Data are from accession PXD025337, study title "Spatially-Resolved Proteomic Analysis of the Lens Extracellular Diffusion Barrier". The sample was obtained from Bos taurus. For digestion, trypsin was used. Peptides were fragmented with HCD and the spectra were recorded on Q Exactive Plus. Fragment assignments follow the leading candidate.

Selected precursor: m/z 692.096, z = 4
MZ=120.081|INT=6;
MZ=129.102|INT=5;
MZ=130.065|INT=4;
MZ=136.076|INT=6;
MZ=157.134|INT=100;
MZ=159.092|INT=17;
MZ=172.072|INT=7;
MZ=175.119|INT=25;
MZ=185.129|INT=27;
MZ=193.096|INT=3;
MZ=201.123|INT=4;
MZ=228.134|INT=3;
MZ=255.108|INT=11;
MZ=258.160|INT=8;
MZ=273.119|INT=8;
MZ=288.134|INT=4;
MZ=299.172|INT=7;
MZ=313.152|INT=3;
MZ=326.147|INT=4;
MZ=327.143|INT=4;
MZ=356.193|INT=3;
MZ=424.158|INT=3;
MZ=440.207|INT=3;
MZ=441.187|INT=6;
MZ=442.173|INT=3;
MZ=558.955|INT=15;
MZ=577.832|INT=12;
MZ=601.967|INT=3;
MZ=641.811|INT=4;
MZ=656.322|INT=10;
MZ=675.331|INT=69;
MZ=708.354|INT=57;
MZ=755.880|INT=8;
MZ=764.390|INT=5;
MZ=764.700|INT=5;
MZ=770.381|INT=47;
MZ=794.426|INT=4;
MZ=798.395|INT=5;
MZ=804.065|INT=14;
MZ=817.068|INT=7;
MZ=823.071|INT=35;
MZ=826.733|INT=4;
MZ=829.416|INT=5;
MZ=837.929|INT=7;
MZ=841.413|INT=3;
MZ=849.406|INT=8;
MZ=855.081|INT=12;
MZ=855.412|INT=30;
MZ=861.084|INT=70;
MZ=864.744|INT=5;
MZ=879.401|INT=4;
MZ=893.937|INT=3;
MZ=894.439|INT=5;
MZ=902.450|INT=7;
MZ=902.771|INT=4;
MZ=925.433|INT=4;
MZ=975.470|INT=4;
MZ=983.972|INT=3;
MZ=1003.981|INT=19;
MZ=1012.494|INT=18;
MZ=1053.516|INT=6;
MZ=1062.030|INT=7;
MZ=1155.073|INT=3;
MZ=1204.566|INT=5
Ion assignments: [(175.119, "y1"), (841.413, "y6"), (764.390, "y12++"), (837.929, "y13++"), (558.955, "y13+++"), (902.450, "y14++"), (601.967, "y14+++"), (656.322, "y15+++"), (1012.494, "y16++"), (675.331, "y16+++"), (1062.030, "y17++"), (708.354, "y17+++"), (1155.073, "y18++"), (770.381, "y18+++"), (804.065, "y19+++"), (823.071, "y20+++"), (861.084, "y21+++"), (185.129, "b2"), (299.172, "b3"), (356.193, "b4"), (755.880, "y12-NH3++"), (829.416, "y13-NH3++"), (893.937, "y14-NH3++"), (975.470, "y15-NH3++"), (1003.981, "y16-NH3++"), (1053.516, "y17-NH3++"), (157.134, "a2"), (172.072, "internal NG"), (228.134, "internal IN"), (255.108, "internal NGT-H2O"), (273.119, "internal NGT"), (288.134, "internal TW"), (120.081, "immonium F"), (136.076, "immonium Y"), (159.092, "immonium W"), (894.439, "y14-NH3++ isotope")]
Proposed peptide: AINGTWVGYEFPGYRGRQYVFER
Est. probability: 0.99
Mods: none
Theoretical neutral mass: 2764.3510 Da
Intensity explained: 79%
Bonds covered: 12 of 22
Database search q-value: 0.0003
Source protein: Beta-crystallin B3 (CRYBB3, P19141)
Organism: Bos taurus
Neutral mass: 2764.355 Da